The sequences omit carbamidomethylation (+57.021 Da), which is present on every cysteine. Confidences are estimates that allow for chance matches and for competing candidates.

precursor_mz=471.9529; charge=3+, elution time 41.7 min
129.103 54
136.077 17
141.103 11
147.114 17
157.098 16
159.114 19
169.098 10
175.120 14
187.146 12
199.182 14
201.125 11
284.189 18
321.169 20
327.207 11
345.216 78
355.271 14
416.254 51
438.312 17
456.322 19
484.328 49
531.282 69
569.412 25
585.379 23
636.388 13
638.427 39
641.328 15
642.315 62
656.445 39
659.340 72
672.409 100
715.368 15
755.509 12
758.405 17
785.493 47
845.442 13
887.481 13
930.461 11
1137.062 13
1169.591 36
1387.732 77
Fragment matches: 129.103 [y1-H2O]; 141.103 [AP-CO internal]; 147.114 [y1]; 169.098 [AP internal]; 201.125 [LS internal]; 321.169 [y6-H2O++]; 327.207 [y3-H2O]; 345.216 [y3]; 355.271 [b3]; 416.254 [y4]; 438.312 [b4-H2O]; 456.322 [b4]; 531.282 [y5]; 569.412 [b5]; 638.427 [b6-H2O]; 641.328 [y6-H2O]; 642.315 [y6-NH3]; 656.445 [b6]; 659.340 [y6]; 755.509 [b7]; 758.405 [y7]; 845.442 [y8]
Rank 1: KLITLSVQDAPTK, confident, 99%
PTMs: none
Formula: C63H112N16O20
Calculated mass: 1412.8239 Da
Precursor error: +9.2 ppm
Explained intensity: 57%
Neutral mass: 1412.837 Da
Residues the ladder does not order: K1-I3, P11-T12

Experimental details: The sample is from Homo sapiens. The technique used to fragment the peptides was HCD.